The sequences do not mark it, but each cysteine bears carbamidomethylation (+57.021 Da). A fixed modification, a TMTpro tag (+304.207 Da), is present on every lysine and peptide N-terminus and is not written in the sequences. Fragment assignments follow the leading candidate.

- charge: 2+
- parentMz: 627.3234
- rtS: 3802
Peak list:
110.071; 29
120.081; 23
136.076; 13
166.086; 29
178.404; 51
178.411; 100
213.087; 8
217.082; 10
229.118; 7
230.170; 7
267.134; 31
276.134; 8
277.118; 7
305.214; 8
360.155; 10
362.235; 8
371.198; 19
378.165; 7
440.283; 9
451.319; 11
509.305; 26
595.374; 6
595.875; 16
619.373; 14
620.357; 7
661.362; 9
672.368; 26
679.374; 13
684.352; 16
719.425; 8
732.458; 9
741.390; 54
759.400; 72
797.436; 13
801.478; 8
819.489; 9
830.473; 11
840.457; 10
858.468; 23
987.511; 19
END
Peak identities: 166.086 y1, 267.134 y2, 362.235 b1, 509.305 b2, 672.368 b3, 759.400 b4, 858.468 b5, 987.511 b6, 378.165 y3-H2O, 741.390 b4-H2O, 840.457 b5-H2O, 830.473 a5, 229.118 int. VE, 120.081 immonium F, 136.076 immonium Y, 305.214 tag ion
Best hit: GFYSVETF 99%
Formula: C54[13C]7H85N9[15N]2O17; Theoretical neutral mass: 1252.6300 Da; Mass error: +1.8 ppm; Matched intensity: 48%; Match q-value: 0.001; From protein: Serine/threonine-protein phosphatase 4 catalytic subunit (PPP4C, P60510); Position in protein: 87-94; Species: Homo sapiens; Peptide ends: one end was not made by the enzyme; Residues the ladder does not order: none

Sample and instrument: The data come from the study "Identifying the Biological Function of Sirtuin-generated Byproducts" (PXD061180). Source organism: Homo sapiens. Conditions of this sample: strain: HCT116; material: cell lysate; extract: soluble fraction after 48-58 °C heat gradient; multiplexed treatments: water control, O-acetyl-ADP-ribose, ADP-ribose, nicotinamide, NAD, AMP (1 mM each). The enzyme used for digestion was trypsin. The spectra come from Orbitrap Fusion Lumos, and fragmentation was by HCD.